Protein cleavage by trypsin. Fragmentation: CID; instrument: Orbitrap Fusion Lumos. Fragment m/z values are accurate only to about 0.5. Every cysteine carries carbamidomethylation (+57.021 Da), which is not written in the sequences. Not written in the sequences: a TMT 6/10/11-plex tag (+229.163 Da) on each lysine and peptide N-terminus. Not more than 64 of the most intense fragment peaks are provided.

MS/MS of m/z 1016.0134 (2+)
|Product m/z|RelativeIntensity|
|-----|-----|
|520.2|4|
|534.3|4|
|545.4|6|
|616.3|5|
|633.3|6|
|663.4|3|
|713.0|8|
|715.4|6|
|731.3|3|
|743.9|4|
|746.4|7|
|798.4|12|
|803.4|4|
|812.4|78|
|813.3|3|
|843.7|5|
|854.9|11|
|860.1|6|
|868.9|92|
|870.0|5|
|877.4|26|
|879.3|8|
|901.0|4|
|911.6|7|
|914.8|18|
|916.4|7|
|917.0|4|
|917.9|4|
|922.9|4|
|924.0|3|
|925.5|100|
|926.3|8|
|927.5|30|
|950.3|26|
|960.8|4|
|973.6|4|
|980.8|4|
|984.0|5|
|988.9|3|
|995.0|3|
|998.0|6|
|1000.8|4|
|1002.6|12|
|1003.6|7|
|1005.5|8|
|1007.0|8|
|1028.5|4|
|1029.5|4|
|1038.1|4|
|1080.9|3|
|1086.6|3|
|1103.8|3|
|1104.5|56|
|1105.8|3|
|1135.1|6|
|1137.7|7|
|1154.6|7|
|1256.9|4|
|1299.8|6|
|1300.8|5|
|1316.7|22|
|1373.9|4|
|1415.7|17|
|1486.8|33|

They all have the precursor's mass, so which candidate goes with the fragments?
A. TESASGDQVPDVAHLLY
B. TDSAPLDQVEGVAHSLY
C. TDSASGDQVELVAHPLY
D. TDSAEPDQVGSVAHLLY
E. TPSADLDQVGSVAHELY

Answer A: TESASGDQVPDVAHLLY. Ion matches (b and y): 15 for A, 3 for B, 3 for C, 10 for D and 4 for E.

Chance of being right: 0.99
Annotated peaks: 545.4 -> y(4), 616.3 -> y(5), 715.4 -> y(6), 927.5 -> y(8), 1154.6 -> y(10), 877.4 -> b(7), 1005.5 -> b(8), 1104.5 -> b(9), 1316.7 -> b(11), 1415.7 -> b(12), 1486.8 -> b(13), 812.4 -> b(14)^2+, 868.9 -> b(15)^2+, 925.5 -> b(16)^2+, 1137.7 -> y(10)-NH3, 1086.6 -> b(9)-H2O, 1007.0 -> precursor-H2O^2+